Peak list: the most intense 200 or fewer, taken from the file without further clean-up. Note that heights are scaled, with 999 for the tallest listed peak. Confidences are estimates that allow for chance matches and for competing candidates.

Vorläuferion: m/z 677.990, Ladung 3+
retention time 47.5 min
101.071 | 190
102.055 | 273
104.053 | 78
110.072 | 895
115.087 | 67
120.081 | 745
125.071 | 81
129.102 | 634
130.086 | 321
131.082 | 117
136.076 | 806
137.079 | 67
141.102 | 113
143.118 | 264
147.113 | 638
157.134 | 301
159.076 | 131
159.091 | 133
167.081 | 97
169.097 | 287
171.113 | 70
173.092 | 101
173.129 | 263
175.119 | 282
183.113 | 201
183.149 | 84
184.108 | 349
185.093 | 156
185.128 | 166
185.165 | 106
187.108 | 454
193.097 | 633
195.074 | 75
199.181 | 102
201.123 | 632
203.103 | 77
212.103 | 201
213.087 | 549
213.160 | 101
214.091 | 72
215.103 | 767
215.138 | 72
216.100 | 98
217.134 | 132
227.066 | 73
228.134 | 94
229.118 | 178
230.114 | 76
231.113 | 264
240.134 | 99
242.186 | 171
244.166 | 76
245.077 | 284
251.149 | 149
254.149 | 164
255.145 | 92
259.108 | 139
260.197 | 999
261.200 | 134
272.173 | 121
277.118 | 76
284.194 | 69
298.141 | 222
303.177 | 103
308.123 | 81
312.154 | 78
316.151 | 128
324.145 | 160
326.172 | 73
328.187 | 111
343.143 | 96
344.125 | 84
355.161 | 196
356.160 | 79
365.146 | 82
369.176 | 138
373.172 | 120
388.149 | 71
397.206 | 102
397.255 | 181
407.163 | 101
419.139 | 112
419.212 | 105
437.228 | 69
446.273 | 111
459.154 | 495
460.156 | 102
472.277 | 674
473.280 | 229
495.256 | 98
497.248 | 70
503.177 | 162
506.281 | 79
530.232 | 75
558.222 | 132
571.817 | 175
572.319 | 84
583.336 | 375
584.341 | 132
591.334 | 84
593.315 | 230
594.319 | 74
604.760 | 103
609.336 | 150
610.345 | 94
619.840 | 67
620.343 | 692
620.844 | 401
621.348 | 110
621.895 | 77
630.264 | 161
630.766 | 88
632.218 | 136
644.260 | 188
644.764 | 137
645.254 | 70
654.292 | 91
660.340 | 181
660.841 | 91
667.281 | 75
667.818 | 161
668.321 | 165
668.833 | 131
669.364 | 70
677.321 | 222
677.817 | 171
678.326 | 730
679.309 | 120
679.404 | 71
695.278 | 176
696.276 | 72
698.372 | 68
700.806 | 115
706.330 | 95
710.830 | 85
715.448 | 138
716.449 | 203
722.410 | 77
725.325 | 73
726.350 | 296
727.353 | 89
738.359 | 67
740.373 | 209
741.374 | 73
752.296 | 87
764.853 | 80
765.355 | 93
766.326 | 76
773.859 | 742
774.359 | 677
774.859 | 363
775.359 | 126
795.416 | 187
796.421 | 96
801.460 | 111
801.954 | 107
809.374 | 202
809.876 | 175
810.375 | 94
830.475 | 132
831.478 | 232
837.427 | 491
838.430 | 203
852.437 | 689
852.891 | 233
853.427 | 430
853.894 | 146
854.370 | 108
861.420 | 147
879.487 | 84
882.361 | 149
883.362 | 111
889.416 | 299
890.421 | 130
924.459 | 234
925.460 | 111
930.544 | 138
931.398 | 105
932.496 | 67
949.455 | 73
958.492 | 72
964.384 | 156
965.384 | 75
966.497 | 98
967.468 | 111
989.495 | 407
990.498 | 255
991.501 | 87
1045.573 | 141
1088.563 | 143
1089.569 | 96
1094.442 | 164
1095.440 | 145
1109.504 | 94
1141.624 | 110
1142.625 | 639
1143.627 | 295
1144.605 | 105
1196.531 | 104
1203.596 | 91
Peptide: VDISAPDMDVHGPDWHLK (99%)
Chemical formula: C90H134N24O28S
Explained intensity: 33%
Bonds covered: 13 of 17
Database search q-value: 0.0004
Source protein: AHNAK nucleoprotein (Ahnak, E9Q616)
Position in protein: 4076-4093
Stretches of unproven order: V1-D2, P6-M8, P13-D14
Fragment assignments:
* 147.113 = y(1)
* 260.197 = y(2)
* 397.255 = y(3)
* 583.336 = y(4)
* 795.416 = y(6)
* 852.437 = y(7)
* 989.495 = y(8)
* 495.256 = y(8)++
* 1088.563 = y(9)
* 1203.596 = y(10)
* 773.859 = y(13)++
* 809.374 = y(14)++
* 852.891 = y(15)++
* 215.103 = b(2)
* 328.187 = b(3)
* 725.325 = b(14)++
* 129.102 = y(1)-H2O
* 130.086 = y(1)-NH3
* 242.186 = y(2)-H2O
* 764.853 = y(13)-H2O++
* 397.206 = b(4)-H2O
* 187.108 = a(2)
* 298.141 = internal-DIS-H2O
* 316.151 = internal-DIS
* 344.125 = internal-PDM
* 437.228 = internal-WHL
* 459.154 = internal-PDMD
* 558.222 = internal-PDMDV
* 695.278 = internal-PDMDVH
* 104.053 = imm. M
* 110.072 = imm. H
* 159.091 = imm. W
* 261.200 = y(2) M+1
* 460.156 = internal-PDMD M+1
* 584.341 = y(4) M+1
* 696.276 = internal-PDMDVH M+1
* 765.355 = y(13)-H2O++ M+1
* 774.359 = y(13)++ M+1
* 774.859 = y(13)++ M+2
* 775.359 = y(13)++ M+3
* 796.421 = y(6) M+1
* 809.876 = y(14)++ M+1
* 810.375 = y(14)++ M+2
* 990.498 = y(8) M+1
* 991.501 = y(8) M+2
* 1089.569 = y(9) M+1

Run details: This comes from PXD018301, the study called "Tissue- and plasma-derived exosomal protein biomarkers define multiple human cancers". Species listed for the study: Homo sapiens and Mus musculus. Sample details: strain: 4T1 (breast cancer cell line); material: exosomes from cell culture supernatant; extract: sequential ultracentrifugation, tryptic digest. Digest: trypsin. Fragmentation method: HCD.